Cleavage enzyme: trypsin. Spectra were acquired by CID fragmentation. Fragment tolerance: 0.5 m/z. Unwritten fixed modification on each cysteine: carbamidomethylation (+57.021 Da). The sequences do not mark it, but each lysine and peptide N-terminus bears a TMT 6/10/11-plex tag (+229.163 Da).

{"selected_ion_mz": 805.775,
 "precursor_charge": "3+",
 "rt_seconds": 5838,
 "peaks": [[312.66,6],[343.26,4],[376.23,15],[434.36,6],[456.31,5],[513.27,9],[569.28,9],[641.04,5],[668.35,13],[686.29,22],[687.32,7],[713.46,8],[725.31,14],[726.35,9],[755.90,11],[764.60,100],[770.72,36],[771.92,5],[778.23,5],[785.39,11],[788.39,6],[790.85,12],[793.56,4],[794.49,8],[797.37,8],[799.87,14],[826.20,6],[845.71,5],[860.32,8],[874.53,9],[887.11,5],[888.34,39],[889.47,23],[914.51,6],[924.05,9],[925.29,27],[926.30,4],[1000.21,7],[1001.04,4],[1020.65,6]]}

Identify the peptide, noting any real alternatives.
ILLVGYPPFWDEDQHK - confident

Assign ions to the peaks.
376.23  y1
513.27  y2
1000.21  y6
764.60  y10(2+)
845.71  y11(2+)
874.53  y12(2+)
924.05  y13(2+)
343.26  b1
456.31  b2
569.28  b3
668.35  b4
725.31  b5
1020.65  b15(2+)
888.34  b6 or b13(2+)
799.87  prec-H2O(3+)
1001.04  y6 iso1

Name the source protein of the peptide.
Calcium/calmodulin-dependent protein kinase type II subunit beta (Camk2b, P28652), residues 206 to 221; it is shared, with other genes numbering 1.

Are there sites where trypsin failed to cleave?
Zero missed sites.

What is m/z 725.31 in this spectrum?
m/z 725.31, ion b5, the first 5 residues (ILLVG), charge 1+.